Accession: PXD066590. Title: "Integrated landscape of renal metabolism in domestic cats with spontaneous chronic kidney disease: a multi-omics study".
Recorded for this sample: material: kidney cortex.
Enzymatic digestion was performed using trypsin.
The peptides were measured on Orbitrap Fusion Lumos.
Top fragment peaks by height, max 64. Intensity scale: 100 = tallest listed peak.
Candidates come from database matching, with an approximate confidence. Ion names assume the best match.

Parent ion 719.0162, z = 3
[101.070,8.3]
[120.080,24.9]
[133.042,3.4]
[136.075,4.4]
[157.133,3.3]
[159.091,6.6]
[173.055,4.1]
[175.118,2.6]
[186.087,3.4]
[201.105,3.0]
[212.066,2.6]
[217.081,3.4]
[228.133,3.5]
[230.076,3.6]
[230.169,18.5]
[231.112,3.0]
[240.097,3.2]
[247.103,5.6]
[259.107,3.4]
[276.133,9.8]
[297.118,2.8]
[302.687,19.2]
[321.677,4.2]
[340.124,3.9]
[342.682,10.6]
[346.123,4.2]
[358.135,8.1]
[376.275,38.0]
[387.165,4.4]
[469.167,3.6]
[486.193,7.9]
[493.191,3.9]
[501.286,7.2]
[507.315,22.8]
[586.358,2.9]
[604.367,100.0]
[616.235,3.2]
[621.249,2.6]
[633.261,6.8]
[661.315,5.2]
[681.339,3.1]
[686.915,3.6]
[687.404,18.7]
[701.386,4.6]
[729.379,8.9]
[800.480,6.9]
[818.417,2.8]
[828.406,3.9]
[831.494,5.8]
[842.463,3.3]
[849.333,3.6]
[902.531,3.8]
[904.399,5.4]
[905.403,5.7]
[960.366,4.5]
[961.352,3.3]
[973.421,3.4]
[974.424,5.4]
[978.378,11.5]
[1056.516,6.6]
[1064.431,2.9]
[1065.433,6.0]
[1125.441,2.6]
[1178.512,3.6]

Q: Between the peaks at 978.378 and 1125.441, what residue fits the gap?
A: The gap is 147.063, which matches phenylalanine (F), residue mass 147.068.

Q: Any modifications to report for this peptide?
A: Reportable modification: yes; a TMT 6/10/11-plex tag on K17.

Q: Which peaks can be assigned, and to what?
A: 376.275 y_1; 507.315 y_2; 604.367 y_3; 302.687 y_3²⁺; 831.494 y_5; 902.531 y_6; 173.055 b_2; 230.076 b_3; 358.135 b_4; 486.193 b_5; 633.261 b_6; 849.333 b_8; 978.378 b_9; 1125.441 b_10; 586.358 y_3-H2O; 701.386 y_4-NH3; 212.066 b_3-H2O; 340.124 b_4-H2O; 469.167 b_5-NH3; 616.235 b_6-NH3; 960.366 b_9-H2O; 961.352 b_9-NH3; 186.087 internal GQ; 217.081 internal SE; 228.133 internal LN; 276.133 internal QF; 346.123 internal SEE; 493.191 internal FSEE; 101.070 imm. Q; 120.080 imm. F; 230.169 cleaved tag

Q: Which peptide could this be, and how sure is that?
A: DGGQQFSEEFQALNPMK(+229.16)
Reliability: 99%
Alternatives: none found

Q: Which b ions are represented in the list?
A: b2, b3, b4, b5, b6, b8, b9 and b10.